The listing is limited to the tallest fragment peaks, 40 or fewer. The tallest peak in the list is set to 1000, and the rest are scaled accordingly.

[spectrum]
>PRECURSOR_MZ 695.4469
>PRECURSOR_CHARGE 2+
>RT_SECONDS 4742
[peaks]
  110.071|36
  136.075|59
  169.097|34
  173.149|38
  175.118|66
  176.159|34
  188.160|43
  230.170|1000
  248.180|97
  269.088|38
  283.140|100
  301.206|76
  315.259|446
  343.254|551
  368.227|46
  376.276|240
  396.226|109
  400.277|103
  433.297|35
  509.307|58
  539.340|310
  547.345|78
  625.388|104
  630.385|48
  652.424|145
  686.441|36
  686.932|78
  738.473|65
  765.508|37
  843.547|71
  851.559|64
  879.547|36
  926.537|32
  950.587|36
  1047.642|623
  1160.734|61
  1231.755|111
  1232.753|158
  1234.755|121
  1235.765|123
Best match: [+229.1629]-LPANLLYK[+229.1629]
P(correct): 0.99
Next best: none close
Elemental formula: C61[13C]8H114N12[15N]2O15
Theoretical neutral mass: 1388.8797 Da
Mass error: -0.3 ppm
Matched intensity: 74%
Backbone bonds with an ion: 7 of 7
Order not shown by the fragments: none
Fragment annotation:
376.276	y1
539.340	y2
652.424	y3
765.508	y4
879.547	y5
950.587	y6
1047.642	y7
343.254	b1
625.388	b4
738.473	b5
851.559	b6
315.259	a1
686.441	prec-H2O++
686.932	prec-NH3++
169.097	int. PA
283.140	int. PAN
396.226	int. PANL
509.307	int. PANLL
136.075	imm(Y)
230.170	whole tag

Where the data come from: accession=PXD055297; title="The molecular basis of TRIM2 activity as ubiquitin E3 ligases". Species listed for the study: Homo sapiens and Mus musculus. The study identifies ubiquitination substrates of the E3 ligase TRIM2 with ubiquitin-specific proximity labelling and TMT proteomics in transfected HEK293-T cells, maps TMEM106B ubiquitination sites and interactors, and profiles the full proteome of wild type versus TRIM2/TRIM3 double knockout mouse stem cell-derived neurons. Sample conditions: method: TMT isobaric labelling, high pH reversed-phase fractionation, nanoLC-MS/MS DDA; fraction: fraction 7. Digestion protease: trypsin. MS/MS fragmentation: HCD.